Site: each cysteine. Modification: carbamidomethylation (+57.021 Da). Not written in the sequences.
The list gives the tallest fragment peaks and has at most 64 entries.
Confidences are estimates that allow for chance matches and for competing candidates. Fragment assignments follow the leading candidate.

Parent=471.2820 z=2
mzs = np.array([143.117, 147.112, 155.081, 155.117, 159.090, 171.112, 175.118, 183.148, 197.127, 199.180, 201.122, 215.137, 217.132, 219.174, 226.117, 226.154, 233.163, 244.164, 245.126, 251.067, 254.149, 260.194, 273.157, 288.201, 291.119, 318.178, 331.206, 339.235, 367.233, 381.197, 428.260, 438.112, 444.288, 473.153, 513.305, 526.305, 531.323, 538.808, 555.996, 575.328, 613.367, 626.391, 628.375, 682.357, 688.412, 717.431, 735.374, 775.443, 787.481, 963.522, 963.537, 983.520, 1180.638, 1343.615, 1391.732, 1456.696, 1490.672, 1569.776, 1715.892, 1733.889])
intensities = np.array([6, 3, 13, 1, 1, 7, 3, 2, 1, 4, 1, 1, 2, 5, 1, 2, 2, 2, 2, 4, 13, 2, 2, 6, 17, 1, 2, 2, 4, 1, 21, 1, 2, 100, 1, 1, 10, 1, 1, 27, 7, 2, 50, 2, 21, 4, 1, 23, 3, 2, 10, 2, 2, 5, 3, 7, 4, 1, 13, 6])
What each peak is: 175.118 (y1) | 331.206 (y3) | 428.260 (y4) | 575.328 (y5) | 688.412 (y6) | 787.481 (y7) | 155.081 (b2) | 254.149 (b3) | 367.233 (b4) | 226.154 (a3) | 339.235 (a4)
Putative peptide: (+26.02)-AGVIFPVGR 85%
Mods: an acetaldehyde adduct on the N-terminus | Theoretical neutral mass: 940.5494 Da | Error: +0.0 ppm | Intensity explained: 25% | Backbone bonds with an ion: 6 of 8 | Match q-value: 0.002 | Precursor neutral mass: 940.549 Da | Stretches of unproven order: A1-G2, V7-G8

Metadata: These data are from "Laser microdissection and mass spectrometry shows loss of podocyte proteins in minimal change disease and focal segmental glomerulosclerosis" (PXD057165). Sample organism: Homo sapiens. FFPE kidney sections on PEN slides, deparaffinized; glomeruli laser-microdissected; proteins extracted by heating at 98°C in Tris/zwittergent, reduced with TCEP, alkylated with iodoacetamide, digested with trypsin/LysC; label-free LC-MS/MS on Q Exactive. The sample: material: kidney glomeruli (laser-microdissected, FFPE biopsy); clinical group: membranous nephropathy. Proteolysis: trypsin. Spectra from Q Exactive.